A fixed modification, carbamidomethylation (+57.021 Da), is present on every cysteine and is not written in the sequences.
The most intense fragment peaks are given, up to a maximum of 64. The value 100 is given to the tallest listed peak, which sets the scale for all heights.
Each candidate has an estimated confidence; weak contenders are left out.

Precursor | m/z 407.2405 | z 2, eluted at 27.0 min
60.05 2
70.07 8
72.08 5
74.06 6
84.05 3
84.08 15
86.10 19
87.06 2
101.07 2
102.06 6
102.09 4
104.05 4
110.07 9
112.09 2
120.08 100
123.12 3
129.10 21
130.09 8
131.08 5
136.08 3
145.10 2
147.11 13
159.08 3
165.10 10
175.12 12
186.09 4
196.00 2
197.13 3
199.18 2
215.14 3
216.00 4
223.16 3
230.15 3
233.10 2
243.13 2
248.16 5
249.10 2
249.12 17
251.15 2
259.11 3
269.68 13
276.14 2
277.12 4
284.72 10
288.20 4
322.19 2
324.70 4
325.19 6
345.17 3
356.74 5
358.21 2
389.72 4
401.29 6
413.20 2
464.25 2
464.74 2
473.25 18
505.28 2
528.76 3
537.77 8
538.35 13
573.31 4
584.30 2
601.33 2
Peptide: FGAHLLR, 75% / FGALHLR, 5% / none of these, 20%
Observed mass: 812.466 Da
Peak annotations for the leading candidate:
86.10,imm(L/I)
110.07,imm(H)
112.09,imm(R-NH3)
120.08,imm(F)
175.12,y1
223.16,int(HL-CO)
251.15,int(HL)
269.68,y4++
276.14,b3
288.20,y2
322.19,int(AHL)
325.19,y6-NH3++
401.29,y3
413.20,b4
538.35,y4

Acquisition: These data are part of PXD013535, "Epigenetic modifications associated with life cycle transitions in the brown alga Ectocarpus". The sample originates from Ectocarpus siliculosus. Sample details: strain: Ec32; material: histones from isolated nuclei; extract: acid-extracted histones, SDS-PAGE gel band, protease digest. Protein digestion was performed with trypsin. Acquisition details: instrument Q Exactive HF-X, fragmentation HCD.